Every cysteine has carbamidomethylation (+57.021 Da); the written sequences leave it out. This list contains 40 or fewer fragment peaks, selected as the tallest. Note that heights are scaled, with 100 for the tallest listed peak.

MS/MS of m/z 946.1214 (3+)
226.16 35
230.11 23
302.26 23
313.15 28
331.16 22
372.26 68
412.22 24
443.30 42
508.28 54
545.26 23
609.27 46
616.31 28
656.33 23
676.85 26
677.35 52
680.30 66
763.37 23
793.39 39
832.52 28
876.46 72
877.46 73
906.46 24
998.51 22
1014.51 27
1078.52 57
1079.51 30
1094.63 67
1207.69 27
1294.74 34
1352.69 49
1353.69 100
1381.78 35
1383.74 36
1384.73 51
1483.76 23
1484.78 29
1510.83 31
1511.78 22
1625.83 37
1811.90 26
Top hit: EEVAQVGTISANSETEIGDLIASAM[Oxidation]ER
ID confidence: fairly confident, 90%
Elemental formula: C116H194N32O48S
Explained intensity: 20%
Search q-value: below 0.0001
Residues the ladder does not order: E1-V6, G7-S10, A11-I17, G18-D19, S23-R27
Annotation:
y6 680.30
y10 1078.52
y5 609.27
y7 793.39
y6-CH4SO 616.31
b10 1014.51
y8 906.46
b6 656.33
Likely co-fragmented peptide: TAGTVDGYSYSTANKTSGVLWDESSLFDYLLAPKK/4 at m/z 946.97, with b3 230.11, b4 331.16, y3 372.26, y4 443.30, y9 1094.63, y11 1294.74, y12 1381.78

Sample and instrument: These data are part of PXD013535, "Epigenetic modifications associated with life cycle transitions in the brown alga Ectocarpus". The sample material stems from Ectocarpus siliculosus. Proteins were cut into peptides with trypsin. Spectra were recorded on Q Exactive HF-X using HCD fragmentation.